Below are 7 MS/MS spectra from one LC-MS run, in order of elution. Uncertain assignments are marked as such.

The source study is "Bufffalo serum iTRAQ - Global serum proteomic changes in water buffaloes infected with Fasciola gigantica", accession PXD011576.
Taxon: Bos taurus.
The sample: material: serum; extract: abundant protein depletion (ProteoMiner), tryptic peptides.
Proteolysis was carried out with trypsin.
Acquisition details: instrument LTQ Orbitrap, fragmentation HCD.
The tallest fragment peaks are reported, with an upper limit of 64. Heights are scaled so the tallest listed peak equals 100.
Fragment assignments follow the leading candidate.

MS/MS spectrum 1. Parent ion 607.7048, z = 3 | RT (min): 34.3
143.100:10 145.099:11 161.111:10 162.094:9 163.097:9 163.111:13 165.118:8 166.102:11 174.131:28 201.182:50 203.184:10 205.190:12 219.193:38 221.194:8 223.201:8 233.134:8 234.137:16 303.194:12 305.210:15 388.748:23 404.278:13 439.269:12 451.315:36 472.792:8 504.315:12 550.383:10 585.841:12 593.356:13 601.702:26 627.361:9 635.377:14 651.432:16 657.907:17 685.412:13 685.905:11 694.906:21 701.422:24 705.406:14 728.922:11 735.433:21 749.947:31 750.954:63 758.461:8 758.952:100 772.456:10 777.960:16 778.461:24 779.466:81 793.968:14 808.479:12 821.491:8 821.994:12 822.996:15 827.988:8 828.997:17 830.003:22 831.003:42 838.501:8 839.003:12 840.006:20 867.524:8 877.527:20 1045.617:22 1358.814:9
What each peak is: -
Putative IDs: not identified

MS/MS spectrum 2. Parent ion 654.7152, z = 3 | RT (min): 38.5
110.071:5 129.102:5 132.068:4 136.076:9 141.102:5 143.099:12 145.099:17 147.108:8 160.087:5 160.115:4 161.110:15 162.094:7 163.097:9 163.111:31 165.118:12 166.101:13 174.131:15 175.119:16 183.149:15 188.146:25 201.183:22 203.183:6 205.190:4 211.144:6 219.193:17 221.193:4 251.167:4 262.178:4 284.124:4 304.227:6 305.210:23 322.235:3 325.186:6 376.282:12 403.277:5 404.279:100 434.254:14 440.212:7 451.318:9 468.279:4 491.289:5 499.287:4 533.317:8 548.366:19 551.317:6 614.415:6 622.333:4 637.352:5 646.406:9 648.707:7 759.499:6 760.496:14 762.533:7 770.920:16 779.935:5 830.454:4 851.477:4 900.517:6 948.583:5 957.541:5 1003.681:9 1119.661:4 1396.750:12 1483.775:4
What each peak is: -
Putative IDs: no peptide assigned

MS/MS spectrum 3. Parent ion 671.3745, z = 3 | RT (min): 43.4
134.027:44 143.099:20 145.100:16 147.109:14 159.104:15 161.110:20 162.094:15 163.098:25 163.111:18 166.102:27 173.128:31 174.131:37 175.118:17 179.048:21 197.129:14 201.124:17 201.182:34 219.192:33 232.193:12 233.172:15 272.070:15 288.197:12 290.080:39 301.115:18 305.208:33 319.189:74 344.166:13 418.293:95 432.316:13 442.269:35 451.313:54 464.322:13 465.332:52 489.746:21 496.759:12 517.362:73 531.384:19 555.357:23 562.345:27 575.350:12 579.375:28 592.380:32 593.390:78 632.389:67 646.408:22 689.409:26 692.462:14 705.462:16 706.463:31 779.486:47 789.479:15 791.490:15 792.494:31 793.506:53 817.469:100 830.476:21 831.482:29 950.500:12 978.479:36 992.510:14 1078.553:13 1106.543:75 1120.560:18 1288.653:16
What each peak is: -
Putative IDs: no peptide assigned

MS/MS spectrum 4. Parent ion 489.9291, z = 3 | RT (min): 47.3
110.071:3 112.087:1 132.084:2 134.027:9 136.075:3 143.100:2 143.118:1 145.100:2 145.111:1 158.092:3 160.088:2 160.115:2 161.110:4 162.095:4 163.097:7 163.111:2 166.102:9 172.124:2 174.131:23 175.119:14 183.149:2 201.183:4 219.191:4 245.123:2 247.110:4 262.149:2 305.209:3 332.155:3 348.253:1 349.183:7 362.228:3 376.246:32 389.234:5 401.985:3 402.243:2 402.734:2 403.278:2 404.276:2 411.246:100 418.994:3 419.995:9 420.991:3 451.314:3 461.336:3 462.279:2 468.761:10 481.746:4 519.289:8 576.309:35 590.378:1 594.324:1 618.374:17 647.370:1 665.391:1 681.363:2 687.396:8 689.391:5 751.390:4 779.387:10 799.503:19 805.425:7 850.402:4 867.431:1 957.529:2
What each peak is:
* 175.12 = y1
* 262.15 = y2
* 349.18 = y3
* 519.29 = y5
* 576.31 = y6
* 689.39 = y7
* 850.40 = y8
* 376.25 = b1
* 618.37 = b3
* 779.39 = b4
* 158.09 = y1-NH3
* 245.12 = y2-NH3
* 332.16 = y3-NH3
* 348.25 = a1
* 461.34 = a2
* 590.38 = a3
* 751.39 = a4
* 112.09 = Imm-R-NH3
* 305.21 = whole tag
Putative IDs: {"[+304.2054]-ALEC[+58.0055]IGGISSR": "90%"}

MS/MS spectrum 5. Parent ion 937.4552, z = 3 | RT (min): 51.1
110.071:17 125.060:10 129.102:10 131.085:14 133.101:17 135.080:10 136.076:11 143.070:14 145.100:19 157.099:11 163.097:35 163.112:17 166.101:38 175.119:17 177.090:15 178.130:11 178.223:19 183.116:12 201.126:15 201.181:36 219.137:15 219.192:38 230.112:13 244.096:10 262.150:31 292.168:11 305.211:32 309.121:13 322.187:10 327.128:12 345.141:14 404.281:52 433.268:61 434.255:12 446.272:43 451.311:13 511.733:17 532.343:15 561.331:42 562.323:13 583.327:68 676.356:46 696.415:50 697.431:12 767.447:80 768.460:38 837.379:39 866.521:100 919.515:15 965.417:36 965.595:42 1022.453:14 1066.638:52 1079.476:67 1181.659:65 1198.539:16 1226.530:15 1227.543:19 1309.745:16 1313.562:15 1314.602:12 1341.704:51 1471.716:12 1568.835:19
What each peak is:
* 175.12 = y1
* 262.15 = y2
* 446.27 = y4
* 583.33 = y5
* 292.17 = y5++
* 696.42 = y6
* 767.45 = y7
* 866.52 = y8
* 965.60 = y9
* 1066.64 = y10
* 1181.66 = y11
* 1309.75 = y12
* 433.27 = b1
* 561.33 = b2
* 676.36 = b3
* 837.38 = b4
* 965.42 = b5
* 1022.45 = b6
* 1079.48 = b7
* 1226.53 = b8
* 1313.56 = b9
* 1198.54 = a8
* 230.11 = int TQ
* 322.19 = int ALH
* 327.13 = int TQD-H2O
* 345.14 = int TQD
* 110.07 = Imm-H
* 305.21 = whole tag
* 1227.54 = b8 M+1
Putative IDs: {"[+304.2054]-QQN[+0.9840]C[+58.0055]QGGFSSTQDTVVALHALSR": "80%"}

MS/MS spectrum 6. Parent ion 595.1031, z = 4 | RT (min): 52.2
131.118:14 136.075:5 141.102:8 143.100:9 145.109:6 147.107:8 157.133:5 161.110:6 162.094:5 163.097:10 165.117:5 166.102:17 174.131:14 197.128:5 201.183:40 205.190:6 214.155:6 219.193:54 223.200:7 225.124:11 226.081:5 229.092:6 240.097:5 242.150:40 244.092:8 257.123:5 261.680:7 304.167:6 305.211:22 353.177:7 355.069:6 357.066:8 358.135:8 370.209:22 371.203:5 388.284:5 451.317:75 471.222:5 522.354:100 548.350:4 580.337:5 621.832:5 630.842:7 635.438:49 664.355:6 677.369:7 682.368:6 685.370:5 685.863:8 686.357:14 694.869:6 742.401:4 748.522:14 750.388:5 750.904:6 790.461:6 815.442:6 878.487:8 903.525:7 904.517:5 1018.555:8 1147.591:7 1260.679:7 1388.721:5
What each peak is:
* 451.32 = y1
* 522.35 = y2
* 261.68 = y2++
* 635.44 = y3
* 748.52 = y4
* 242.15 = b2
* 370.21 = b3
* 580.34 = b7++
* 815.44 = b11++
* 225.12 = b2-NH3
* 353.18 = b3-NH3
* 742.40 = b10-NH3++
* 214.16 = a2
* 226.08 = int NE-H2O
* 229.09 = int NN
* 244.09 = int NE
* 257.12 = int QQ
* 358.14 = int NNE
* 471.22 = int LNNE
* 790.46 = int LEDK[+304.2054]
* 305.21 = whole tag
Putative IDs: {"LQQLEDK[+304.2054]LNNELLAK[+304.2054]": "99%"}
Modifications: an iTRAQ 8-plex tag on K7 and an iTRAQ 8-plex tag on K15
Order not fixed by the main ion series: L1-Q2, L4-K7, L8-E11

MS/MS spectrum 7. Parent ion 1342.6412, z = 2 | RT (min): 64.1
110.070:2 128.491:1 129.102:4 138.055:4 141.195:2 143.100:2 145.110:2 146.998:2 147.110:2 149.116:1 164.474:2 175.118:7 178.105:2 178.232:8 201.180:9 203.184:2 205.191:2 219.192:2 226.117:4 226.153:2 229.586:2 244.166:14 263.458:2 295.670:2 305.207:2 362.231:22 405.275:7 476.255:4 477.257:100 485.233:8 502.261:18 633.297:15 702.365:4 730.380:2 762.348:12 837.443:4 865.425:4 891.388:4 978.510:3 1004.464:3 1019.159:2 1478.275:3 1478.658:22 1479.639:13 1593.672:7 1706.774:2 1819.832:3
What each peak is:
* 175.12 = y1
* 502.26 = y4
* 633.30 = y5
* 762.35 = y6
* 891.39 = y7
* 1004.46 = y8
* 1478.66 = y12
* 1593.67 = y13
* 1706.77 = y14
* 1819.83 = y15
* 362.23 = b1
* 477.26 = b2
* 702.37 = b4
* 865.43 = b5
* 978.51 = b6
* 485.23 = y4-NH3
* 226.12 = int PQ
Putative IDs: {"[+304.2054]-GDPQYLLDSNSWIEEMPSE[+14.0157]R": "85%"}
Modifications: an iTRAQ 8-plex tag on the N-terminus and methylation on E19
Order not fixed by the main ion series: P3-Q4, S9-W12, P17-E19